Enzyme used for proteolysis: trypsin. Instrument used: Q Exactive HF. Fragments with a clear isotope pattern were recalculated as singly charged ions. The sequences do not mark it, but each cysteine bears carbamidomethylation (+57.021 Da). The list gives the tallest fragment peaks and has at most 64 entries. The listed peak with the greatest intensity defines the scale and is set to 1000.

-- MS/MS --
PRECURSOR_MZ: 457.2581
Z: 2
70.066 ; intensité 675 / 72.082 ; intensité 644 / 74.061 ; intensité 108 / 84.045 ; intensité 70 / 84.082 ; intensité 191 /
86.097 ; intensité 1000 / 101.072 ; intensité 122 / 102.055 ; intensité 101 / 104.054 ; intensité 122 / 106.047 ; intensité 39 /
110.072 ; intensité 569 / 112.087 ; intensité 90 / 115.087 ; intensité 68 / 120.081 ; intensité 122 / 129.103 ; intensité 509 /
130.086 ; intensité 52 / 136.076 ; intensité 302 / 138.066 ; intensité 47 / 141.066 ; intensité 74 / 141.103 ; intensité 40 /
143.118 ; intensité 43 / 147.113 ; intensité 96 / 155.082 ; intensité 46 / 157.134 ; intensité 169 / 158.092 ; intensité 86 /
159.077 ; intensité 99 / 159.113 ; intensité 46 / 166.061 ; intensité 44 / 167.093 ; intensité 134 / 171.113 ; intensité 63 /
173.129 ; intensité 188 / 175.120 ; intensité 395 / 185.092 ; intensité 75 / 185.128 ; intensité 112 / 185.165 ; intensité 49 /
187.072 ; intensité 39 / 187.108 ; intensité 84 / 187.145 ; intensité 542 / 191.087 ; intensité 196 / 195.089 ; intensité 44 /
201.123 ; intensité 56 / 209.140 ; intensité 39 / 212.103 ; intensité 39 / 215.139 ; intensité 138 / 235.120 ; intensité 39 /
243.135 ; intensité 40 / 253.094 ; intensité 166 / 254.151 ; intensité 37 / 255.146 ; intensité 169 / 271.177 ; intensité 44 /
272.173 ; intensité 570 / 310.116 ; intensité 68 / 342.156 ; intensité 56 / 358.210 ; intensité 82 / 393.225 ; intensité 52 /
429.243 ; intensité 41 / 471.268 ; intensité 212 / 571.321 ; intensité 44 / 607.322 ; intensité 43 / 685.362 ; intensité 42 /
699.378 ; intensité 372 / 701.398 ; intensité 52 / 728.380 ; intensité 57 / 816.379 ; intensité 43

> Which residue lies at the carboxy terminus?
Arginine, symbol R.

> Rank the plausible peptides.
{"TLGADLAPR": "95%"}

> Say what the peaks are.
Imm-P	70.066
a1	74.061
Imm-L/I	86.097
Imm-R-NH3	112.087
internal LG-CO	143.118
internal LA-CO	157.134
y1-NH3	158.092
internal AD-CO	159.077
internal LG	171.113
y1	175.120
internal LA	185.128
internal AD	187.072
a2	187.145
b2	215.139
b3-H2O	254.151
y2-NH3	255.146
y2	272.173
y5	571.321
y7	699.378